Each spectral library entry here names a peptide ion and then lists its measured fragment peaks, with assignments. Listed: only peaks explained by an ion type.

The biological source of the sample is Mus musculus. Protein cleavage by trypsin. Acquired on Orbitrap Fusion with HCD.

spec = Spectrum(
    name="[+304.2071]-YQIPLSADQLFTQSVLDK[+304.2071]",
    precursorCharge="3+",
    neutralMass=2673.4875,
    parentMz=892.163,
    m_z=[101.071, 120.081, 136.076, 305.216, 451.322, 468.282, 566.349, 596.339, 612.300, 679.434, 681.428, 709.423, 778.501, 865.531, 919.556],
    relInt=[14, 37, 15, 26, 84, 19, 25, 46, 18, 45, 17, 100, 13, 18, 25],
    label=["imm Q", "imm F", "imm Y", "intact tag", "y1", "b1", "y2", "b2", "int(PLSADQ)", "y3", "a3", "b3", "y4", "y5", "b5"]
)
Assignment confidence: 90%

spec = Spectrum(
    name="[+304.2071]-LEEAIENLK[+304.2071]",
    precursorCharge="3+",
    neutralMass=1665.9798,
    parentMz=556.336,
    m_z=[102.055, 305.216, 390.305, 418.299, 451.322, 547.342, 564.406, 661.424, 676.385, 678.450, 719.428, 747.423, 790.463, 807.492, 860.505, 989.548, 1103.594],
    relInt=[10, 14, 6, 24, 100, 16, 12, 5, 54, 8, 4, 71, 6, 5, 9, 7, 5],
    label=["imm E", "intact tag", "a1", "b1", "y1", "b2", "y2", "y3-NH3", "b3", "y3", "a4", "b4", "y4-NH3", "y4", "b5", "b6", "b7"]
)
Assignment confidence: 99%